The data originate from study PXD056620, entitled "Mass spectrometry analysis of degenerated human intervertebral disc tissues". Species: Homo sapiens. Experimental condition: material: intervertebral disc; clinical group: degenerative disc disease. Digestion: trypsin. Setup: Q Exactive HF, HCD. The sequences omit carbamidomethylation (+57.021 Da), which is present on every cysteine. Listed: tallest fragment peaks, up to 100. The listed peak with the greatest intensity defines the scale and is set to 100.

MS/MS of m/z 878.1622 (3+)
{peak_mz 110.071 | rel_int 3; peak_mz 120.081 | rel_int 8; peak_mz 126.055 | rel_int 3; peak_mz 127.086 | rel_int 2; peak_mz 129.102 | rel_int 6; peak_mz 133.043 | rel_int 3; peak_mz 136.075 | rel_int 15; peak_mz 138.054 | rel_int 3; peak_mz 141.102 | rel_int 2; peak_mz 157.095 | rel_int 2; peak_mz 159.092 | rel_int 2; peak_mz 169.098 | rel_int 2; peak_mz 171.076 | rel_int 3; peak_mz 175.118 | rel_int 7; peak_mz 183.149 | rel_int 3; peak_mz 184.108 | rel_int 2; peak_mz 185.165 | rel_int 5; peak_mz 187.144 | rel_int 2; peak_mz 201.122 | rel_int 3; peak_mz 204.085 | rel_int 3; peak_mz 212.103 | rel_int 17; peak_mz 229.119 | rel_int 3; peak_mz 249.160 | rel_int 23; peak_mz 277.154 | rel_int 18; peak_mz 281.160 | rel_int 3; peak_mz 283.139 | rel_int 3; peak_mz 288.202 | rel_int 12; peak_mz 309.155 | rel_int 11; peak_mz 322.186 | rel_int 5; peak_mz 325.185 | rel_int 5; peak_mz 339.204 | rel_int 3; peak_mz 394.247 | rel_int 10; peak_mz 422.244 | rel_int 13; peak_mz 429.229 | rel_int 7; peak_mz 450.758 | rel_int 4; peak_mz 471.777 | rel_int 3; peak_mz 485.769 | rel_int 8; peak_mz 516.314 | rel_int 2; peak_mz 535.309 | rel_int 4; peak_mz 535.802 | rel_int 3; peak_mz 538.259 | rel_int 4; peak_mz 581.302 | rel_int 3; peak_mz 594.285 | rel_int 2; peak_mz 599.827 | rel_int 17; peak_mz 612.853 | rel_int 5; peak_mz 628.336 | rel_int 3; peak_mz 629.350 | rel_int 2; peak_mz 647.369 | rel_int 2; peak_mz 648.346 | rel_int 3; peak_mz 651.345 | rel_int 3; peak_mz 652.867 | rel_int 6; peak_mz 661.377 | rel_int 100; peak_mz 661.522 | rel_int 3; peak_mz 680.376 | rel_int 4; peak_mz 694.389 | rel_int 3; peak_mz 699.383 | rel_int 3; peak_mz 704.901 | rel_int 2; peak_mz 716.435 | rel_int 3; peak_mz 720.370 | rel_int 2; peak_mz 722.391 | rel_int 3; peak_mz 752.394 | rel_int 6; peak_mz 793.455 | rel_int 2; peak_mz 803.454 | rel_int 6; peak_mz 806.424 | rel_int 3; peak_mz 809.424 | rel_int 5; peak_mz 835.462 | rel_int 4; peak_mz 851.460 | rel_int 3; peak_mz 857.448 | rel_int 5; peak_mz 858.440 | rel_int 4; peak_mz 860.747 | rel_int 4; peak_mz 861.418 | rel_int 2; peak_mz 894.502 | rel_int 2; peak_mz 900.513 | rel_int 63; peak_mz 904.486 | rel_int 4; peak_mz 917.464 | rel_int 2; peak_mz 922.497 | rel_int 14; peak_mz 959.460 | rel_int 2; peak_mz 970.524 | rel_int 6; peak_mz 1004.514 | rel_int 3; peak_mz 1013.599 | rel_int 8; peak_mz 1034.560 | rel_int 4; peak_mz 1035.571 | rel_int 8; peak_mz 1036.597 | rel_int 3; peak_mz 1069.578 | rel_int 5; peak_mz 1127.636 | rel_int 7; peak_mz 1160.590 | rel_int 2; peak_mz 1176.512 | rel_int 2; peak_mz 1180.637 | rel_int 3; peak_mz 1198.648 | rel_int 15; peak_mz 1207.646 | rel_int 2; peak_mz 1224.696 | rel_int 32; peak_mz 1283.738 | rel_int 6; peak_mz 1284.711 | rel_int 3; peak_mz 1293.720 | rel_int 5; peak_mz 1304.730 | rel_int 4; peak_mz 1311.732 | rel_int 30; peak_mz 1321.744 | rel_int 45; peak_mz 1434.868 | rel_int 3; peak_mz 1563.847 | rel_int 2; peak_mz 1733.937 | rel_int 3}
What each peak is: 175.118 [y1] | 288.202 [y2] | 516.314 [y4] | 716.435 [y6] | 803.454 [y7] | 900.513 [y8] | 450.758 [y8++] | 1013.599 [y9] | 1127.636 [y10] | 1224.696 [y11] | 612.853 [y11++] | 1321.744 [y12] | 661.377 [y12++] | 1563.847 [y14] | 277.154 [b2] | 857.448 [b7] | 429.229 [b7++] | 970.524 [b8] | 485.769 [b8++] | 535.309 [b9++] | 1198.648 [b10] | 599.827 [b10++] | 1311.732 [b11] | 704.901 [b12++] | 1207.646 [y11-NH3] | 1304.730 [y12-NH3] | 652.867 [y12-NH3++] | 1180.637 [b10-H2O] | 1293.720 [b11-H2O] | 647.369 [b11-H2O++] | 249.160 [a2] | 1283.738 [a11] | 184.108 [int. PN-CO] | 201.122 [int. IS] | 212.103 [int. PN] | 229.119 [int. VE] | 309.155 [int. PPN] | 325.185 [int. PNL] | 110.071 [immonium H] | 136.075 [immonium Y]
Proposed peptide: LYISKN[Deamidated]HLVEIPPNLPSSLVELR
Reliability: 0.90
PTMs: deamidation on N6 | Molecular formula: C121H198N30O35 | Calculated monoisotopic mass: 2631.4636 Da | Share of listed intensity explained: 70% | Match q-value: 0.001 | Source protein: Biglycan (BGN, P21810) | Protein positions: 143-165 | Neutral mass: 2631.465 Da | Order taken from the database: L1-Y2, I3-H7, S18-L19, V20-E21